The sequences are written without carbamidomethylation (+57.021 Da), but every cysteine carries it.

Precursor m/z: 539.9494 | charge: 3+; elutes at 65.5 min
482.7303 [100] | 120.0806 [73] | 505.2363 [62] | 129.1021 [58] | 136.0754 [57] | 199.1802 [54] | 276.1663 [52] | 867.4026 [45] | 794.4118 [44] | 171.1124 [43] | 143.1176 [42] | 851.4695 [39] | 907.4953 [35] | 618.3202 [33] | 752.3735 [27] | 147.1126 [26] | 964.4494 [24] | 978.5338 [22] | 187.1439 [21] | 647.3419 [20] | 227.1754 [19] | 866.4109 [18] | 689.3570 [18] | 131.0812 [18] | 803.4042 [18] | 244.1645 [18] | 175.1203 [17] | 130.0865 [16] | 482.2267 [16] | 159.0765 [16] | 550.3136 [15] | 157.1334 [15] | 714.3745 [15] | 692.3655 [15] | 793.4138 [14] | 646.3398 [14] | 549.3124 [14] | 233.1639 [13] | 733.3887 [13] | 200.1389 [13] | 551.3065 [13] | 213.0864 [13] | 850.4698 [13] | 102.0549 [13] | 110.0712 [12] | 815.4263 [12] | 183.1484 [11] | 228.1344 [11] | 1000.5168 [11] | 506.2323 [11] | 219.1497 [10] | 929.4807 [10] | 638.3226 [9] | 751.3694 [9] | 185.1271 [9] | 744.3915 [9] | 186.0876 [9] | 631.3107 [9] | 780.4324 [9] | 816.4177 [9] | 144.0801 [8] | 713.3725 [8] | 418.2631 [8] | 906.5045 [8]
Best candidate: IKMEELANAINDTR
ID confidence: almost certain, 99%
Formula: C67H116N20O24S; Calculated mass: 1616.8192 Da; Precursor error: +4.4 ppm; Bond coverage: 8 of 13; Measured neutral mass: 1616.826 Da
Interpreted peaks: imm E = 102.05 | y1 = 175.12 | y2 = 276.17 | y4 = 505.24 | y5 = 618.32 | b5 = 631.31 | y6 = 689.36 | b6 = 744.39 | y7 = 803.40 | b7 = 815.43 | b8 = 929.48 | b9 = 1000.52

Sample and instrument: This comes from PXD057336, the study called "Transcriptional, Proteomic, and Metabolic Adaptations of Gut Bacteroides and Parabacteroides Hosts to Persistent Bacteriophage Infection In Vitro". The proteins had been digested by trypsin. Spectra from Orbitrap Exploris 480, fragmentation method HCD.